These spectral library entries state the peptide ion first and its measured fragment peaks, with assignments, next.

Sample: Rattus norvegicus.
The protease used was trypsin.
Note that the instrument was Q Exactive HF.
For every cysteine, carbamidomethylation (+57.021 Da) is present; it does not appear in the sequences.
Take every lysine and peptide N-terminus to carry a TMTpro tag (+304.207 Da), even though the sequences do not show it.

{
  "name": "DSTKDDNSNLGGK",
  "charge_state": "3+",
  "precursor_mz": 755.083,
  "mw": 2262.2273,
  "m_z": [110.071, 230.170, 232.177, 233.180, 305.214, 323.225, 388.287, 420.241, 451.320, 508.341, 565.362, 678.447, 792.489, 835.945, 836.443, 878.950, 879.524, 993.566, 995.513, 1000.531, 1040.625, 1091.571, 1108.598, 1110.533, 1114.554, 1155.651, 1223.619, 1229.602, 1270.676, 1384.720, 1425.656, 1430.672, 1443.759, 1471.748, 1542.761, 1544.754, 1557.799, 1567.778, 1585.793, 1687.877, 1698.877, 1812.919, 1844.000, 1870.932, 1876.938, 1878.950, 1924.937, 1931.964, 1934.974, 1941.959, 1947.988, 1951.991, 1959.026, 2016.049, 2031.059, 2034.073, 2059.074, 2073.073, 2085.076, 2090.090, 2103.097, 2107.111, 2246.211, 2263.234],
  "ab": [2, 15, 2, 5, 7, 6, 3, 10, 6, 7, 24, 10, 5, 2, 5, 2, 4, 11, 2, 7, 2, 2, 6, 4, 10, 11, 5, 3, 19, 5, 3, 4, 2, 4, 2, 2, 3, 3, 25, 6, 7, 2, 9, 2, 2, 3, 6, 5, 8, 17, 5, 24, 5, 2, 3, 8, 2, 6, 12, 30, 53, 100, 17, 88],
  "assignment": ["", "", "", "", "tag ion", "", "", "b1", "y1", "y2", "y3", "y4", "y5", "", "", "", "y6", "y7", "", "", "b4", "y8-NH3", "y8", "", "", "b5", "y9", "", "b6", "b7", "", "", "a8", "b8", "", "", "a9", "b9-H2O", "b9", "", "b10", "b12", "y12", "", "", "", "", "", "", "", "", "", "", "", "", "", "", "", "", "", "", "", "", "precursor"]
}
Match confidence: 0.99